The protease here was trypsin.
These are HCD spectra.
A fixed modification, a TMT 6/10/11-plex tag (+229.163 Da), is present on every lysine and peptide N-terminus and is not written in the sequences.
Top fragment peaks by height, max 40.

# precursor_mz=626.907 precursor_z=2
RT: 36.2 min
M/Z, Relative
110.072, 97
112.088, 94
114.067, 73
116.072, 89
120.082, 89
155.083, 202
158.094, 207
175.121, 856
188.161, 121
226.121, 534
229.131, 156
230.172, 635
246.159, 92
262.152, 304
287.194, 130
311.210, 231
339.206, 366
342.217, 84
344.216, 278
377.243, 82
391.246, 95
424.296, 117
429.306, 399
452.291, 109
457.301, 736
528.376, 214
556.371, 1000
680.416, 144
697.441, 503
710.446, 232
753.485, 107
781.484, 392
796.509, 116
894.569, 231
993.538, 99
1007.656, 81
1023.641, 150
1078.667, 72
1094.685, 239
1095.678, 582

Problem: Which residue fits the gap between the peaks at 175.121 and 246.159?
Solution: Difference 71.038, in line with alanine (A) (residue mass 71.037).

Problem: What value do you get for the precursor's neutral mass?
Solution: 1251.799 Da; that is (m/z − 1.00728) times 2.

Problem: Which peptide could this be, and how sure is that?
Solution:
1. GGLVPGALLAR: 0.99

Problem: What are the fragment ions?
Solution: 175.121 is y1 | 246.159 is y2 | 697.441 is y7 | 796.509 is y8 | 287.194 is b1 | 344.216 is b2 | 457.301 is b3 | 556.371 is b4 | 710.446 is b6 | 781.484 is b7 | 894.569 is b8 | 1007.656 is b9 | 158.094 is y1-NH3 | 229.131 is y2-NH3 | 342.217 is y3-NH3 | 680.416 is y7-NH3 | 429.306 is a3 | 528.376 is a4 | 753.485 is a7 | 155.083 is internal PG | 226.121 is internal PGA | 339.206 is internal PGAL | 452.291 is internal PGALL | 112.088 is R-NH3 immonium | 230.172 is cleaved tag

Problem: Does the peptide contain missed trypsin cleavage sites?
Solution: No site was missed.

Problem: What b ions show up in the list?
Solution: b1, b2, b3, b4, b6, b7, b8 and b9.